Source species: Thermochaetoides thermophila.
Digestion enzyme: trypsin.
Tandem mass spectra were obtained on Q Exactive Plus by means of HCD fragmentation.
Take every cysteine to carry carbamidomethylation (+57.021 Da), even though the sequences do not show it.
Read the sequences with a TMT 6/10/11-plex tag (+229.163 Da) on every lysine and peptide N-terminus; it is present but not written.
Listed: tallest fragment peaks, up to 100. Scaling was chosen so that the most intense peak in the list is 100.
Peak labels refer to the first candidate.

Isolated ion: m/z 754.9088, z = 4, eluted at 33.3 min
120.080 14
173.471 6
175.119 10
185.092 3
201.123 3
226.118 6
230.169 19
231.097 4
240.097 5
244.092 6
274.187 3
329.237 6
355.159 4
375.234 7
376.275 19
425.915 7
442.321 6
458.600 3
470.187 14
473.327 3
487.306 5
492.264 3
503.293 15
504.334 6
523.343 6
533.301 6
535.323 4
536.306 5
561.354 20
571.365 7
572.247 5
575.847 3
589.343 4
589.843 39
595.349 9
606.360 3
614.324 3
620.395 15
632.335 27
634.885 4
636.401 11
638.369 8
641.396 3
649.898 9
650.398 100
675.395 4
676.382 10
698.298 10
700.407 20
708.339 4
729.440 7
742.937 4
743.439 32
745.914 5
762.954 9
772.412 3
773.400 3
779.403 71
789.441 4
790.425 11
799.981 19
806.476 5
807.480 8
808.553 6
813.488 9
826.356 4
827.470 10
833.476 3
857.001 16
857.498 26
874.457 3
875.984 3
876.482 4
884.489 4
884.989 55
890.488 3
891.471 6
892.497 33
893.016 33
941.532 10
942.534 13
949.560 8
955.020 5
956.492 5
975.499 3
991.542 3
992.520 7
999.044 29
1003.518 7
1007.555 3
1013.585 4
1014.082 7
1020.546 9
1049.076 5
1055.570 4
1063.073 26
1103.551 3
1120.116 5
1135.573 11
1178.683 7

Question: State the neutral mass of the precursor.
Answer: Mass (neutral) 3015.606 Da, computed as (m/z − 1.00728) × 4.

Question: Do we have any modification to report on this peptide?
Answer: No, none to report.

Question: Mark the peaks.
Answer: 175.119 (y1 +R) | 274.187 (y2 +V) | 375.234 (y3 +T) | 503.293 (y4 +Q) | 632.335 (y5 +E) | 779.403 (y6 +F) | 1020.546 (y8 +QL) | 1135.573 (y9 +D) | 329.237 (b1 +V) | 442.321 (b2 +I) | 571.365 (b3 +E) | 700.407 (b4 +E) | 813.488 (b5 +I) | 942.534 (b6 +E) | 650.398 (b7++ +K) | 762.954 (b9++ +PQ) | 827.470 (b10++ +E) | 884.989 (b11++ +D) | 941.532 (b12++ +I) | 999.044 (b13++ +D) | 1063.073 (b14++ +Q) | 614.324 (y5-H2O) | 1003.518 (y8-NH3) | 641.396 (b7-H2O++) | 875.984 (b11-H2O++) | 876.482 (b11-NH3++) | 201.123 (TV internal) | 226.118 (PQ internal) | 244.092 (DQ internal) | 355.159 (PQE internal) | 470.187 (PQED internal) | 487.306 (EK internal) | 698.298 (PQEDID internal) | 120.080 (immonium F) | 230.169 (intact tag)

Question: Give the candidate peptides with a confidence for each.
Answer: VIEEIEKPQEDIDQLFEQTVR (confidence 99%)

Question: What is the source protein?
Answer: Chitin synthase (CTHT_0051660, G0SDG1, Chaetomium thermophilum), residues 785 to 805.

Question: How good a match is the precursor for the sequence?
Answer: Calculated m/z 754.9115 implies an error of -3.6 ppm.